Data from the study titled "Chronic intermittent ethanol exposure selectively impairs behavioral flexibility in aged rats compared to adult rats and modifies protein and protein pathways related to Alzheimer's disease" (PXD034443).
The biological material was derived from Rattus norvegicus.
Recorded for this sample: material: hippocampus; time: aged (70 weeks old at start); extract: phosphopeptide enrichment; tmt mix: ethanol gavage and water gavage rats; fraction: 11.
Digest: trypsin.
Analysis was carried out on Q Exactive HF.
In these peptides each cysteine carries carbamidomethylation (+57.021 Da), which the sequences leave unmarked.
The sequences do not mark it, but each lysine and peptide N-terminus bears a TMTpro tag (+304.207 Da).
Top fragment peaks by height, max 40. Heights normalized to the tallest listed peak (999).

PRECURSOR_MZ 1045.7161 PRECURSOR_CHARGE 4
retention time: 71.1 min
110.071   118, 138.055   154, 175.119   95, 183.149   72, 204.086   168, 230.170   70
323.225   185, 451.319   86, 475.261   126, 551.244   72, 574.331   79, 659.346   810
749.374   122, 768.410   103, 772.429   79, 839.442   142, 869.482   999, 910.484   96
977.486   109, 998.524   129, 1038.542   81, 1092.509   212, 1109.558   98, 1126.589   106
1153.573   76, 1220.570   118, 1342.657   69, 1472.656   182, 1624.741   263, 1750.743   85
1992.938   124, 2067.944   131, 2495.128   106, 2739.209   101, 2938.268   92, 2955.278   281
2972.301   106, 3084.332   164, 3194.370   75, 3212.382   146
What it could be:
1. NQSDLDDQHDYDSVASDEDTDQEPLPSAGATRNNR 60%
Precursor neutral mass: 4178.835 Da
Peak annotations: 1092.509 is b7, 1472.656 is b10, 2067.944 is y19-H2O, 749.374 is b4, 110.071 is imm H, 1220.570 is b8, 977.486 is b6, 175.119 is y1, 1750.743 is b12